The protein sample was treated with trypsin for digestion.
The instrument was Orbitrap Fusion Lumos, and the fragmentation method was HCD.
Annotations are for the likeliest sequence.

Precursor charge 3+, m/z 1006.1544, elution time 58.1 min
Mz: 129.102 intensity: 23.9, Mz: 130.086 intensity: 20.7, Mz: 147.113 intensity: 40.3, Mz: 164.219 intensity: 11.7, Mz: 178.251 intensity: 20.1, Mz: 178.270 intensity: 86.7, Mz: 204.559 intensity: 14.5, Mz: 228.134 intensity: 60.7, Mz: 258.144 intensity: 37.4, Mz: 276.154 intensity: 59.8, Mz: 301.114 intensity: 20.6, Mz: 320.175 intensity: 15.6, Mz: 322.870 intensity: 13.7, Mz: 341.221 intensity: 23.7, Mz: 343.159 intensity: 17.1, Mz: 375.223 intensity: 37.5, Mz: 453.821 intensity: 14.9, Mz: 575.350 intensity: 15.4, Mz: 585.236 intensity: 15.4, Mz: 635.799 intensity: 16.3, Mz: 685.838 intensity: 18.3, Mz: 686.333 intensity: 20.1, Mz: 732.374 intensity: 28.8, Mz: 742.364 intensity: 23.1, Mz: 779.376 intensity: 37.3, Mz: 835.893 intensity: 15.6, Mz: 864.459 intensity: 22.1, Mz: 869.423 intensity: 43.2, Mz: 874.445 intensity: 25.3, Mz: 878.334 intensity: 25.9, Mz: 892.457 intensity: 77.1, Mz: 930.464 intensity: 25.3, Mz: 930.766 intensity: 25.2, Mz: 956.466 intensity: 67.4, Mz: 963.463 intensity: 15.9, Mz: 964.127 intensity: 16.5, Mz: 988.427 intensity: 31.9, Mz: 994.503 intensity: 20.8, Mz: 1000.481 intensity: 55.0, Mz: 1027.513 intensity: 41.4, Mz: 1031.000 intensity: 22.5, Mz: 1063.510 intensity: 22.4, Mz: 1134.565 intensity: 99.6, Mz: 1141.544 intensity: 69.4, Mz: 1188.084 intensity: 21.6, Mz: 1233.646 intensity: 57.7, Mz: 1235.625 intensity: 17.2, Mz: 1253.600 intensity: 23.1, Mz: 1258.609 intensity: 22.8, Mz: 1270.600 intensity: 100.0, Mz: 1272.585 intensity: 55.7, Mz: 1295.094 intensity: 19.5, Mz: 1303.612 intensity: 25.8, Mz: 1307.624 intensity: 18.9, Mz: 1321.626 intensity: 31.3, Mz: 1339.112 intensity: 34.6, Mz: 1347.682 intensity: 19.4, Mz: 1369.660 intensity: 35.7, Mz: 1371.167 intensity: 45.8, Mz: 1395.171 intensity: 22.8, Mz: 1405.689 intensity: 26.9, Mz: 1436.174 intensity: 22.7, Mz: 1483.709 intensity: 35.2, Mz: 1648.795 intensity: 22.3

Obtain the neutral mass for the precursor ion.
Multiplying (m/z − 1.00728) by 3 gives a neutral mass of 3015.441 Da.

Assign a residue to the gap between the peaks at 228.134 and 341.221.
Observed 113.087, residue mass 113.084, matched to leucine or isoleucine (L/I).

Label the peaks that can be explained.
| m/z | ion |
|---|---|
| 129.10 | y1-18 |
| 130.09 | y1-17 |
| 147.11 | y1 |
| 228.13 | b3 |
| 258.14 | y2-18 |
| 276.15 | y2 |
| 301.11 | int NGE |
| 341.22 | b4 |
| 343.16 | int EVN |
| 375.22 | y3 |
| 635.80 | y11(2+) |
| 732.37 | y6 |
| 742.36 | y13(2+) |
| 779.38 | b8 |
| 864.46 | a9 |
| 869.42 | y7 |
| 874.45 | b9-18 |
| 892.46 | b9 |
| 956.47 | y8 |
| 963.46 | y26(3+) |
| 1000.48 | precursor-17(3+) |
| 1027.51 | y9 |
| 1031.00 | b20(2+) |
| 1134.57 | b11 |
| 1141.54 | y10 |
| 1188.08 | y21(2+) |
| 1233.65 | b12 |
| 1270.60 | y11 |
| 1321.63 | b25(2+) |
| 1347.68 | b13 |
| 1369.66 | y12 |
| 1371.17 | b26(2+) |
| 1395.17 | y25(2+) |
| 1436.17 | y26-17(2+) |
| 1483.71 | y13 |

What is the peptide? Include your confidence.
AGVLADDHLIEVNGENVENASHEEVVEK
Estimated probability: 99%